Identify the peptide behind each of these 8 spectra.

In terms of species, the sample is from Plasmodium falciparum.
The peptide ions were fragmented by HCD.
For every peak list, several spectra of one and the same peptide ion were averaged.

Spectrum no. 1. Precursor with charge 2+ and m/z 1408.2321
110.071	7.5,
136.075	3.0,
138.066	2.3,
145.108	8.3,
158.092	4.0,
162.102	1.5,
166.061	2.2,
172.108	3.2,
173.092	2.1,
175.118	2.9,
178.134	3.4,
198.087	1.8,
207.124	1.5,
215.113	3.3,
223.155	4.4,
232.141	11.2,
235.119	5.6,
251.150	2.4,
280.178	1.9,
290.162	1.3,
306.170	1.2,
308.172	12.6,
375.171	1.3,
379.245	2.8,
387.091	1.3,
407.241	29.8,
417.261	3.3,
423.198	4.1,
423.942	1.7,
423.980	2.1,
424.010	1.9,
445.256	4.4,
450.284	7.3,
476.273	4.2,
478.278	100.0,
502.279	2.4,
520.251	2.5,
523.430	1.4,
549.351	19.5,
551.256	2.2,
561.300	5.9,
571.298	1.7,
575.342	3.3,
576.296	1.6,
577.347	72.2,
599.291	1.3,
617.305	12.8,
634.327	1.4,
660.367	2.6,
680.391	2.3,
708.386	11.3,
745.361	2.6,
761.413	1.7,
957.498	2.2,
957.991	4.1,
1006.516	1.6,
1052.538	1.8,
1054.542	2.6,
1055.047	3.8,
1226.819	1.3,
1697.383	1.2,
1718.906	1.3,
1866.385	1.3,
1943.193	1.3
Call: [iTRAQ4plex]-YVAVMPPHIGDQPLTGAYTVTLDGR, probability 99%
Annotated peaks:
mz,ion
478.28,b3
577.35,b4
407.24,b2
549.35,a4
617.31,internal PPHIGD
308.17,b1
708.39,b5
232.14,y2
145.11,cleaved tag
110.07,immonium H
450.28,a3
561.30,y5
235.12,internal PH
223.16,internal HI-CO
445.26,internal PPHI
957.99,y18++ isotope
423.20,internal HIGD
158.09,y1-NH3
1055.05,y20++ isotope
215.11,y2-NH3
136.08,immonium Y
175.12,y1
379.25,a2
660.37,y6
1054.54,y20++
520.25,internal PHIGD
502.28,internal PPHIG
251.15,internal HI
680.39,a5
957.50,y18++
280.18,a1
1052.54,y10
761.41,y7
207.12,internal PH-CO

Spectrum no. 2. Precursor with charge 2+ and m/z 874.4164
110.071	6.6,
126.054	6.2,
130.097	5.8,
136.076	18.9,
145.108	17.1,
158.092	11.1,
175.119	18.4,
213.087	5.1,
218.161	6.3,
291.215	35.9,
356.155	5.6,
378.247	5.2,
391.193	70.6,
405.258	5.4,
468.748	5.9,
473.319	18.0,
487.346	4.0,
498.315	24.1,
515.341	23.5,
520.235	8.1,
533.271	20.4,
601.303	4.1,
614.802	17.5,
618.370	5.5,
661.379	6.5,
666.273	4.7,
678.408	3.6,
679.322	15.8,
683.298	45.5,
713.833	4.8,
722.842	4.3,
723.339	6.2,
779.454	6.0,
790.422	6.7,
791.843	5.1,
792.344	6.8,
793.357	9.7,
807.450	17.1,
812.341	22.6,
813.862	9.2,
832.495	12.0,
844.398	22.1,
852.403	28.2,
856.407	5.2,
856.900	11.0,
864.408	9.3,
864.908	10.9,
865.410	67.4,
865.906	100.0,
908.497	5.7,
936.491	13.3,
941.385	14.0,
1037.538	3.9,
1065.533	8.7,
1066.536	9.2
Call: [iTRAQ4plex]-TLRYEEEYESER, probability 99%
Annotated peaks:
mz,ion
865.91,precursor-NH3++
391.19,y3
865.41,precursor-H2O++
683.30,y5
498.32,b3-NH3
515.34,b3
812.34,y6
533.27,b7++
136.08,immonium Y
175.12,y1
614.80,b8++
145.11,cleaved tag
807.45,b5
679.32,b9++
941.39,y7
936.49,b6
158.09,y1-NH3
1066.54,b7 isotope
1065.53,b7
520.24,y4
790.42,b5-NH3
661.38,b4-NH3
218.16,a1
723.34,b10++ isotope
779.45,a5
468.75,b6++
908.50,a6
713.83,b10-H2O++
666.27,y5-NH3
722.84,b10++
487.35,a3
1037.54,a7
678.41,b4

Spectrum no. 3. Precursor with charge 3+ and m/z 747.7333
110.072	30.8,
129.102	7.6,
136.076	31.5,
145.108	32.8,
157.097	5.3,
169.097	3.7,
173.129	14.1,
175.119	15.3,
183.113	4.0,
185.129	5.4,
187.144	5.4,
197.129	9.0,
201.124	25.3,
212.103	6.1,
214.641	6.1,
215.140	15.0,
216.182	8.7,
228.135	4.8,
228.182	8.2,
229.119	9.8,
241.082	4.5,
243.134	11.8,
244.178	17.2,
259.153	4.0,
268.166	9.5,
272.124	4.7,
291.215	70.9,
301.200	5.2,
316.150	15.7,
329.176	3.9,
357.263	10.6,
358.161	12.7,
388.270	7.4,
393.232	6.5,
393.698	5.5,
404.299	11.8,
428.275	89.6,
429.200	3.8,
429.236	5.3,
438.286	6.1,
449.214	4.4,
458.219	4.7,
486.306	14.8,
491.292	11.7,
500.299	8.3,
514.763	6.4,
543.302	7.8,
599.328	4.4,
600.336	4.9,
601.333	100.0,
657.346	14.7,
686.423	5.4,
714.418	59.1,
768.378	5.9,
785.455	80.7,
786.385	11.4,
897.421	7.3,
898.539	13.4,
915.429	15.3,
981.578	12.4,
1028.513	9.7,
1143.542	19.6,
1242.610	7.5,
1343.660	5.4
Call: [iTRAQ4plex]-VIEDIALTVDIEENDHK[iTRAQ4plex], probability 99%
Annotated peaks:
mz,ion
601.33,b4
428.28,y2
785.46,b6
291.22,y1
714.42,b5
145.11,cleaved tag
110.07,immonium H
201.12,internal TV
1143.54,y8
244.18,b1
316.15,internal TVD
915.43,y6
215.14,internal LT
486.31,b3
657.35,y4
173.13,internal TV-CO
898.54,b7
358.16,internal IED
981.58,b8-H2O
243.13,internal IE
786.39,y5
357.26,b2
229.12,internal DI
1028.51,y7
197.13,internal LT-H2O
216.18,a1
543.30,y3
1242.61,y9
897.42,y6-H2O
514.76,y7++
214.64,y2++
768.38,y5-H2O
393.70,y5++
185.13,internal IA
187.14,internal LT-CO
1343.66,y10
686.42,a5
429.24,internal LTVD
458.22,y6++
449.21,y6-H2O++
183.11,internal TV-H2O
329.18,y4++
429.20,internal EDIA

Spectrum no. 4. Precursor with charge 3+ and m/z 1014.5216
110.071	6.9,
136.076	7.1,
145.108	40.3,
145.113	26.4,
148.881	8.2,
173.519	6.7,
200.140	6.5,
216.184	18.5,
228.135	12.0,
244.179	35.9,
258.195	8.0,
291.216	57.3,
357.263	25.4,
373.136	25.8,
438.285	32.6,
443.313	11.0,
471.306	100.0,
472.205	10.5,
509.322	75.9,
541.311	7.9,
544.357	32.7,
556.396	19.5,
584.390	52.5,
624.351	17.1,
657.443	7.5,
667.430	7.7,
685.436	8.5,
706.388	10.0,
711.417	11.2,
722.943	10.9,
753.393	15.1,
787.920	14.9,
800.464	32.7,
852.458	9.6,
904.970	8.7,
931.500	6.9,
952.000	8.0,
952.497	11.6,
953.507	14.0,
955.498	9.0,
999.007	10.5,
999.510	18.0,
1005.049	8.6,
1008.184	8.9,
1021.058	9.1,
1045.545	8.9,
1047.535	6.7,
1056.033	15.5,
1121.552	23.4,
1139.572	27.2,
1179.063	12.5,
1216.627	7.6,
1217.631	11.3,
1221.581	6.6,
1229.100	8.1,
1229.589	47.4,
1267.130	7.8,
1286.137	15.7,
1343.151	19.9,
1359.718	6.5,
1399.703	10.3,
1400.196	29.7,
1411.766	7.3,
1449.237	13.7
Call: [iTRAQ4plex]-VLNITDMNSTSFYK[iTRAQ4plex]GETVEDAFK[iTRAQ4plex], probability 99%
Annotated peaks:
mz,ion
471.31,b3
509.32,y3
291.22,y1
584.39,b4
1229.59,y19++
145.11,cleaved tag
244.18,b1
800.46,b6
438.29,y2
1400.20,y22++ isotope
1139.57,y9
357.26,b2
1121.55,y17++
1343.15,y21++
556.40,a4
216.18,a1
999.51,y15++ isotope
624.35,y4
1286.14,y20++
1056.03,y16++
753.39,y5
787.92,y11++
953.51,y7
1179.06,y18++
228.14,internal LN
952.50,b14++ isotope
443.31,a3
999.01,y15++
1399.70,y22++
706.39,y10++
852.46,y6
955.50,y14++
1045.55,b8
904.97,y13++
685.44,b5
952.00,b14++
1267.13,b20++
667.43,b5-H2O
657.44,a5
1411.77,y10
136.08,immonium Y
931.50,b7
200.14,internal LN-CO

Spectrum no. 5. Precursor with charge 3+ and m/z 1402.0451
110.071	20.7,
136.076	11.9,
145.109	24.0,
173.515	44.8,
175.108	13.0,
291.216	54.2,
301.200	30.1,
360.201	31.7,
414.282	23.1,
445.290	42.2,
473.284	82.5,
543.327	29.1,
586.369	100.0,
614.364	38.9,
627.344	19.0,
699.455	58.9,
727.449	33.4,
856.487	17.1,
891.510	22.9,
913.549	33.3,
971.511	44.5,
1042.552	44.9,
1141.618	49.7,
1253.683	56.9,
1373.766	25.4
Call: [iTRAQ4plex]-TGGILIVDGC[Carbamidomethyl]PFK[iTRAQ4plex]WDEGDFDNNLVPHQLENMIK[iTRAQ4plex], probability 90%
Annotated peaks:
mz,ion
586.37,b5
473.28,b4
699.46,b6
1253.68,y9
291.22,y1
445.29,a4
913.55,b8
360.20,b3
145.11,cleaved tag
891.51,y6
110.07,immonium H
627.34,y9++

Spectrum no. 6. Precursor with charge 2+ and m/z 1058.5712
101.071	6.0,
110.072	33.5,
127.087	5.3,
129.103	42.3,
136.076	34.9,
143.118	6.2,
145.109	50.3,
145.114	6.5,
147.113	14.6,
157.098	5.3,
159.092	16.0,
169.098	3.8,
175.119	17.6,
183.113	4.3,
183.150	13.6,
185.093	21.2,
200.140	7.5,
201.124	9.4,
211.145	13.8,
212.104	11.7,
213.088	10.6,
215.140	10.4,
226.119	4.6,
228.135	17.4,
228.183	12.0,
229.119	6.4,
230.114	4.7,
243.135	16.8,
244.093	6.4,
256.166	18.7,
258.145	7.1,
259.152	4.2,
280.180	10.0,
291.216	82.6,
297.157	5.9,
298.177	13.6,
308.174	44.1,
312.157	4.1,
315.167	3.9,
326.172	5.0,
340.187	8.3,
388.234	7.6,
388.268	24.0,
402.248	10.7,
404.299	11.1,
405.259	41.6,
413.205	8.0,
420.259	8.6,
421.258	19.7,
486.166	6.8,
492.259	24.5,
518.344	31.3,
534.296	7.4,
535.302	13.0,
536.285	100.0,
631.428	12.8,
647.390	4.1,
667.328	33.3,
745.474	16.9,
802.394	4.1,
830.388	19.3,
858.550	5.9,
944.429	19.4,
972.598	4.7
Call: [iTRAQ4plex]-YIDMYNLSNINIINK[iTRAQ4plex], probability 99%
Annotated peaks:
mz,ion
536.29,b3
291.22,y1
145.11,cleaved tag
308.17,b1
405.26,y2
136.08,immonium Y
667.33,b4
518.34,y3
421.26,b2
944.43,b6
830.39,b5
228.14,internal NL
745.47,y5
631.43,y4
280.18,a1
201.12,internal LS
388.23,y2-NH3
200.14,internal NL-CO
229.12,internal ID
858.55,y6
297.16,internal NLS-H2O
972.60,y7
183.11,internal LS-H2O
802.39,a5
315.17,internal NLS

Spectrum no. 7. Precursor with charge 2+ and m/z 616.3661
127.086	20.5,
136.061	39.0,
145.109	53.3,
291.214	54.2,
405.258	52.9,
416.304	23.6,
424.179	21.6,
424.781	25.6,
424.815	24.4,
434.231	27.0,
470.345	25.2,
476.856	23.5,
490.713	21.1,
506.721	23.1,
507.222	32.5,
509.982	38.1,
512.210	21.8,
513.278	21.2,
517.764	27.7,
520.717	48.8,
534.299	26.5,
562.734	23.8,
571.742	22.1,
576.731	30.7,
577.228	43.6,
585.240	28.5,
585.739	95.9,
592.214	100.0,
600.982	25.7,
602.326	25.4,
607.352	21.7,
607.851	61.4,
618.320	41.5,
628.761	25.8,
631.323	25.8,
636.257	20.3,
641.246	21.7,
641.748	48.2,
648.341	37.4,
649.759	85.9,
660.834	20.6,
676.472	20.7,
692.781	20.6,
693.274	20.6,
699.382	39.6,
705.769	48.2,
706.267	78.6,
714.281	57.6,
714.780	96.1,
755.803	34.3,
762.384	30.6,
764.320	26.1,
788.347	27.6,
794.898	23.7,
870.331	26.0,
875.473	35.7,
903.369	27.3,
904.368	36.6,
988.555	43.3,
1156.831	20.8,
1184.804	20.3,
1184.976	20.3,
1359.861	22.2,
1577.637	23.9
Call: [iTRAQ4plex]-VLLNNENK[iTRAQ4plex], probability 99%
Annotated peaks:
mz,ion
607.85,precursor-NH3++
291.21,y1
145.11,cleaved tag
405.26,y2
988.56,y7
648.34,y4
875.47,y6
762.38,y5
534.30,y3
470.35,b3

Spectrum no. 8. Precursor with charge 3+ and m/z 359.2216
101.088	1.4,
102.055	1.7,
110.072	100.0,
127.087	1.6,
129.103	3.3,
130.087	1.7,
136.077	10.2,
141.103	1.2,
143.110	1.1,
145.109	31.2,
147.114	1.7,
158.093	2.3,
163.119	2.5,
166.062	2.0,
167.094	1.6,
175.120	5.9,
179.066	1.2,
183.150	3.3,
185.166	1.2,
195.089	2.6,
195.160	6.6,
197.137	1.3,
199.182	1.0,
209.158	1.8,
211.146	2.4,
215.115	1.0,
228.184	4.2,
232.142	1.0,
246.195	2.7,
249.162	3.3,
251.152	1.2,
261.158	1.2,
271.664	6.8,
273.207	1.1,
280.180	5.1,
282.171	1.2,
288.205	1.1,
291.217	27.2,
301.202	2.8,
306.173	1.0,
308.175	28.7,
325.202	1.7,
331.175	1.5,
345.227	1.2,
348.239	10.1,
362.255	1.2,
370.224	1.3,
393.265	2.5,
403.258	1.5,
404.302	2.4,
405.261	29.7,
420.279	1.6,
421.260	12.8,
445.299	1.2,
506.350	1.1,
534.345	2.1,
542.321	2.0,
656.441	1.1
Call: [iTRAQ4plex]-YIIHGGK[iTRAQ4plex], probability 99%
Annotated peaks:
mz,ion
110.07,immonium H
145.11,cleaved tag
405.26,y3
308.18,b1
291.22,y1
421.26,b2
136.08,immonium Y
348.24,y2
271.66,y4++
280.18,a1
195.09,internal HG
393.27,a2
534.35,b3
542.32,y4
167.09,internal HG-CO
251.15,internal IH
506.35,a3
273.21,y1-H2O